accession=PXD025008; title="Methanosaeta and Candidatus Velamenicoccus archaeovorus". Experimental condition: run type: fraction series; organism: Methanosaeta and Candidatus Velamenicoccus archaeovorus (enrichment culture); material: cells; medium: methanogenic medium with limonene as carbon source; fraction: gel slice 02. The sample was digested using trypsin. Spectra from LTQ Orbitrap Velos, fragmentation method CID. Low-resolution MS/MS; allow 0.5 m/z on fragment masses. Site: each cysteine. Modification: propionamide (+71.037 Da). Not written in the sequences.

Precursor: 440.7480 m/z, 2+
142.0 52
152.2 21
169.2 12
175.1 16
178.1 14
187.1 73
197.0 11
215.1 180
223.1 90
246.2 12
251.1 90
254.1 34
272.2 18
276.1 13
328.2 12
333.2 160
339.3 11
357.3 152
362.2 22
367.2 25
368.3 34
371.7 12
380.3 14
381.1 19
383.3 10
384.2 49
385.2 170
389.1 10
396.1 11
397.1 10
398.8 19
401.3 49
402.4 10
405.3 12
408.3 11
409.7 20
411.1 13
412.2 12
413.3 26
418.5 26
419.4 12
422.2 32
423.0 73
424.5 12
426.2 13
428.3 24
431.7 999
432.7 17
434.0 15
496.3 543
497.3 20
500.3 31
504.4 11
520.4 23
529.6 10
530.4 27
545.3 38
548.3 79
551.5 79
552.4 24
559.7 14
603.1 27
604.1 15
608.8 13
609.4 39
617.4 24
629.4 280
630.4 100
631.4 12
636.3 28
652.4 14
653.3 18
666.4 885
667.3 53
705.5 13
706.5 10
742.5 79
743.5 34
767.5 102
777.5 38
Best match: LTGIYGTR - 99%
Modified residues: none; Monoisotopic mass: 879.4814 Da; Mass error: +0.0 ppm; Share of listed intensity explained: 66%; Backbone bonds with an ion: 5 of 7; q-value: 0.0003
Explained peaks: 187.1 a(2) | 215.1 b(2) | 254.1 b(3)-18 | 333.2 y(3) | 357.3 a(4) | 367.2 b(4)-18 | 384.2 y(7)^2 | 385.2 b(4) | 431.7 p-18^2 | 496.3 y(4) | 497.3 y(4) 13C | 520.4 a(5) | 530.4 b(5)-18 | 548.3 b(5) | 609.4 y(5) | 666.4 y(6) | 667.3 y(6) 13C | 767.5 y(7)